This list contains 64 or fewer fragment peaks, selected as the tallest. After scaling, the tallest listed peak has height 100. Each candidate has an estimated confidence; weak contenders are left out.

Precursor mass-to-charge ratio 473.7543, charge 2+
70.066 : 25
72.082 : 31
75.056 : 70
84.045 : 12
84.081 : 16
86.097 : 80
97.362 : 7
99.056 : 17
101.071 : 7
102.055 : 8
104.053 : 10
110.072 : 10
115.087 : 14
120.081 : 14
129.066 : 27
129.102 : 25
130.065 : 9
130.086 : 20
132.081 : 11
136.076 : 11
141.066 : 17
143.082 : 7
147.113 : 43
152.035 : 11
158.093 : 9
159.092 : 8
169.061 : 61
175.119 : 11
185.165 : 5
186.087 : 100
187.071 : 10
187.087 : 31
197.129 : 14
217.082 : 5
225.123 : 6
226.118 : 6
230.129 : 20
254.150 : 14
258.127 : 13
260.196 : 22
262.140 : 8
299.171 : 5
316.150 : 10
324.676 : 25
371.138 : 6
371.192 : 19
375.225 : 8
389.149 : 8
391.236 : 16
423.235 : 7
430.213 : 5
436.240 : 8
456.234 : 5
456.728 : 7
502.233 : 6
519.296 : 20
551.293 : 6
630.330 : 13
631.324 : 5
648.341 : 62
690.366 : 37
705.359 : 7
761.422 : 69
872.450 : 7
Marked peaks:
84.045	imm(E-H2O)
84.081	imm(K-NH3)
86.097	imm(L/I)
101.071	imm(Q)
102.055	imm(E)
104.053	imm(M)
129.102	y1-H2O
130.086	y1-NH3
147.113	y1
158.093	a2
169.061	b2-NH3
186.087	b2
260.196	y2
299.171	b3
324.676	y5++
371.138	EQM-H2O internal
371.192	QLE internal
389.149	EQM internal
391.236	y3
436.240	y7-H2O++
502.233	LEQM internal
519.296	y4
630.330	y5-H2O
648.341	y5
761.422	y6
872.450	y7-NH3
Shortlist:
  GQLEQMLK, 0.99
Formula: C40H71N11O13S | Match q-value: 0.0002 | Source protein: Signal recognition particle protein (ffh, A1B8V0) | Residues: 336-343 | Protein's organism: Paracoccus denitrificans | Neutral mass: 945.494 Da | Order not fixed by the main ion series: G1-Q2

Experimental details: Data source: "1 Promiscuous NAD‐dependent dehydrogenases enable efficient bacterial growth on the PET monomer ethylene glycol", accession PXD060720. The sample material stems from Paracoccus denitrificans SD1. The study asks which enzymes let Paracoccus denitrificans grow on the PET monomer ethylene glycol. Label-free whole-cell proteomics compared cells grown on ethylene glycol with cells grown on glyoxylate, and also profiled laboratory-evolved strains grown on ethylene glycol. Conditions of this sample: material: cells. Proteolytic enzyme: trypsin. Fragment spectra were generated by HCD and measured on Orbitrap Exploris 480.